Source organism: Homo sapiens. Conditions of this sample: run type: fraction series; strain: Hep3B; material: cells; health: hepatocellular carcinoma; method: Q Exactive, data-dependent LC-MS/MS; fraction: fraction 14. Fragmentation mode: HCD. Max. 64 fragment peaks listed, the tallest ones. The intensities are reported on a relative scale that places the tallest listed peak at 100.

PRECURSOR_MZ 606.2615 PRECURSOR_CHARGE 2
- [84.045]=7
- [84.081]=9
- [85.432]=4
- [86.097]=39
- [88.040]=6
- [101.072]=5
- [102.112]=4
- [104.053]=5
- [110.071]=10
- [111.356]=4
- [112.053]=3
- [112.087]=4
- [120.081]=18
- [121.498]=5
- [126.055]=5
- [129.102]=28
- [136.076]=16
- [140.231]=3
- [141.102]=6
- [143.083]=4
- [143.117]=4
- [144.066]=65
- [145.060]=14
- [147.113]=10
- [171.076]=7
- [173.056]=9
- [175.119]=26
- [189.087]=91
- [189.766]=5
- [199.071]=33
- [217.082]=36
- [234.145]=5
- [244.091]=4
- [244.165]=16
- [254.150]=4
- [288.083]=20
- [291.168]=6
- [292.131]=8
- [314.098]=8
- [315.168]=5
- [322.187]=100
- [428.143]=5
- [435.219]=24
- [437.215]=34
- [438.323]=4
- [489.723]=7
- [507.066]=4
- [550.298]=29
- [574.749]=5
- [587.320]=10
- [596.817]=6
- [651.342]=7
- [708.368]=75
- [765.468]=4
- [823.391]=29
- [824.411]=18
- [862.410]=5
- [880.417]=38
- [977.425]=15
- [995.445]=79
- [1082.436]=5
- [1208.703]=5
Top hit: DTN[+0.9840]GDGTIDFR [very high]
Monoisotopic mass: 1210.5102 Da
Mass error: -1.5 ppm
Share of listed intensity explained: 67%
Residues whose order the peaks leave open: D1-T2
Assignments: 322.187 (y2), 189.087 (a2), 995.445 (y9), 708.368 (y6), 86.097 (imm L/I), 880.417 (y8), 217.082 (b2), 437.215 (y3), 199.071 (b2-H2O), 823.391 (y7), 550.298 (y4), 175.119 (y1), 288.083 (internal N[+0.9840]GD), 120.081 (imm F), 977.425 (y9-H2O), 145.060 (internal N[+0.9840]G-CO), 173.056 (internal N[+0.9840]G), 314.098 (b3-H2O), 651.342 (y5), 88.040 (a1), 862.410 (y8-H2O), 112.087 (imm R-NH3)